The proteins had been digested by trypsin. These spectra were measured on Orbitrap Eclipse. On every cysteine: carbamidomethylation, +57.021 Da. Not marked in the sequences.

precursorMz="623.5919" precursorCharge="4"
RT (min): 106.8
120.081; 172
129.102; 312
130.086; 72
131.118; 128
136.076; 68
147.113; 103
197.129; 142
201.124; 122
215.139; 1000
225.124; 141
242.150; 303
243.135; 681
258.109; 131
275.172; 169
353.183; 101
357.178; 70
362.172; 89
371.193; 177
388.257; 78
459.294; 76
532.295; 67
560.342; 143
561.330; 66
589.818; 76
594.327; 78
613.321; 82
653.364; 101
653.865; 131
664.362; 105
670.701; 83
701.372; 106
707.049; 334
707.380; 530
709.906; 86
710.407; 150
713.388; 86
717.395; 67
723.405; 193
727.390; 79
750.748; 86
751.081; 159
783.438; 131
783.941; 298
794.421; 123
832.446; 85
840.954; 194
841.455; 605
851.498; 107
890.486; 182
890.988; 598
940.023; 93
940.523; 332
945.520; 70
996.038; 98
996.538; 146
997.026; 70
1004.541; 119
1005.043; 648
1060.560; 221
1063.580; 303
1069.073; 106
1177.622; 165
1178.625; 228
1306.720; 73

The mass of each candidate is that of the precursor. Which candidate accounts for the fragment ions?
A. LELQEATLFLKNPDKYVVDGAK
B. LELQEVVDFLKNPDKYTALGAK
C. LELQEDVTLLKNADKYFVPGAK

Best fit: B
Count the b and y ions that match: 6 for A, 19 for B and 8 for C.

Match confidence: 98%
Explained peaks:
| m/z | ion |
|---|---|
| 215.14 | a2 |
| 243.14 | b2 |
| 129.10 | y1-H2O |
| 1063.58 | y10 |
| 242.15 | internal-LQ |
| 1178.63 | y11+i |
| 840.95 | y15(2+) |
| 723.41 | y7 |
| 890.49 | y16(2+) |
| 371.19 | internal-ELQ |
| 120.08 | imm(F) |
| 275.17 | y3 |
| 1177.62 | y11 |
| 996.54 | y18-NH3(2+)+i |
| 560.34 | y6 |
| 225.12 | b2-H2O |
| 258.11 | internal-QE |
| 783.44 | y14(2+) |
| 653.87 | y12(2+)+i |
| 201.12 | y2-NH3 |
| 1004.54 | y18(2+) |
| 851.50 | y8 |
| 147.11 | y1 |
| 353.18 | internal-ELQ-H2O |
| 653.36 | y12(2+) |
| 996.04 | y18-NH3(2+) |
| 940.02 | y17(2+) |
| 362.17 | internal-VDF |
| 709.91 | y13(2+) |
| 832.45 | y15-NH3(2+) |
| 613.32 | b5 |
| 388.26 | y4 |
| 459.29 | y5 |
| 130.09 | y1-NH3 |
| 357.18 | internal-QEV |
| 136.08 | imm(Y) |
| 532.30 | y10(2+) |